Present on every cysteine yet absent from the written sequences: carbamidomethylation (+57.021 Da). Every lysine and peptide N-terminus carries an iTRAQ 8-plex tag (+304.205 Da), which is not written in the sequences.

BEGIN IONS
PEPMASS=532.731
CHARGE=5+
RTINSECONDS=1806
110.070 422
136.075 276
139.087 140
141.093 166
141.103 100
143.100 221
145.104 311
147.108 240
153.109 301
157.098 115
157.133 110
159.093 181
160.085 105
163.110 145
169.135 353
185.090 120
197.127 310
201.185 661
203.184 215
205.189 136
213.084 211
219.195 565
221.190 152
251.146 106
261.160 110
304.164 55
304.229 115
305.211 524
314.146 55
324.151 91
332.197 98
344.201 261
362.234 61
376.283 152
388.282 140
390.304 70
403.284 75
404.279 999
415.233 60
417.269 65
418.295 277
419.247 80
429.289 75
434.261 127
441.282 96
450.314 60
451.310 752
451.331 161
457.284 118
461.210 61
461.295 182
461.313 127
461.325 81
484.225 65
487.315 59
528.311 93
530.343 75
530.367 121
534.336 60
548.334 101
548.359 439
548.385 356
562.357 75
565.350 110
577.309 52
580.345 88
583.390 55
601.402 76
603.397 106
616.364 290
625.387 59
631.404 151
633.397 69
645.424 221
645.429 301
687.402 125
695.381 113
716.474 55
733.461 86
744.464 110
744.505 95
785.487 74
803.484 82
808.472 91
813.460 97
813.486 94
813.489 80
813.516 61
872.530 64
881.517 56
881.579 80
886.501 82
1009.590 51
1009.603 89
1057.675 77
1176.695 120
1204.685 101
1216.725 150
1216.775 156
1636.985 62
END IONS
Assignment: VPDAPKPVFLAIASPPK
Conf.: 99%
Molecular formula: C105[13C]21H207N28[15N]3O30 | Precursor neutral mass: 2658.619 Da | Order taken from the database: P2-D3, P5-K6, P7-A11, A13-S14
Peak annotations:
mz,ion
404.279,b1
451.310,y1
305.211,whole tag
616.364,b3
645.424,y3
1216.775,b6
376.283,a1
687.402,b4
803.484,y5
785.487,y5-H2O
872.530,b11++

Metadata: The sample under study is from Arachis hypogaea. Sample details: run type: fraction series; material: shell; extract: high-pH reversed-phase peptide fraction; itraq channels: mixed treatment conditions. Digestion protease: trypsin. The spectra were recorded on TripleTOF 5600.